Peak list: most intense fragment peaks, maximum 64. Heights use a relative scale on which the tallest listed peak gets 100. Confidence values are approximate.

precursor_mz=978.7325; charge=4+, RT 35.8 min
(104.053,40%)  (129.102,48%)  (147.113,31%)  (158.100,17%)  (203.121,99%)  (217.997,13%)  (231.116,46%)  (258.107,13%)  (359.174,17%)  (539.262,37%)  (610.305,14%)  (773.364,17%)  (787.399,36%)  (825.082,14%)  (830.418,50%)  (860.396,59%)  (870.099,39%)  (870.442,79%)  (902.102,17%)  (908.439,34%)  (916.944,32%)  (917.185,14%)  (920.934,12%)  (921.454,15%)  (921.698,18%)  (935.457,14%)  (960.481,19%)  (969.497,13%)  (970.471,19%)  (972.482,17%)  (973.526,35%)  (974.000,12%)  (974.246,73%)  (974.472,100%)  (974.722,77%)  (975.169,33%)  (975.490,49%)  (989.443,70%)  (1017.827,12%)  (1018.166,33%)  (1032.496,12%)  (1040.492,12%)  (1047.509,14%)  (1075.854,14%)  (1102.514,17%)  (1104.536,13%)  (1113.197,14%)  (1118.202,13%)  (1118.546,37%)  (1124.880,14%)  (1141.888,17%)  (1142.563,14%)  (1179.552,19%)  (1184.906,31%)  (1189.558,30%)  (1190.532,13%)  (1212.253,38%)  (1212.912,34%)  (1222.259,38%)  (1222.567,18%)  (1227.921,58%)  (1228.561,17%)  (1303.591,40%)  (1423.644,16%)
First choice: MVQEAEKYKAEDEKQRDKVSSKNSLESYAFNMK isolated at M+1 (85%)
Elemental formula: C167H268N46O58S2; Theoretical neutral mass: 3909.8877 Da; Matched intensity: 53%; Organism: Homo sapiens; Neutral mass: 3910.901 Da (M+1 peak)
Peak labels: 147.11: y1 | 539.26: y4 | 610.31: y5 | 773.36: y6 | 860.40: y7 | 989.44: y8 | 1102.51: y9 | 1189.56: y10 | 1303.59: y11 | 974.47: y17(2+) | 787.40: y20(3+) | 830.42: y21(3+) | 935.46: y24(3+) | 1032.50: y26(3+) | 1118.20: y28(3+) | 1141.89: y29(3+) | 1184.91: y30(3+) | 231.12: b2 | 359.17: b3 | 870.10: b22(3+) | 1017.83: b26(3+) | 1124.88: b29(3+) | 129.10: y1-18 | 908.44: y16-17(2+) | 203.12: a2 | 258.11: internal QE | 104.05: immonium M | 1018.17: b26(3+)+i | 1118.55: y28(3+)+i

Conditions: The sample comes from Homo sapiens. Recorded for this sample: strain: MCF-7; material: cell lysate; method: SILAC, Q Exactive; silac pair: MCF-7 vs MCF-7 control. The digesting enzyme was trypsin. Fragmentation used: HCD.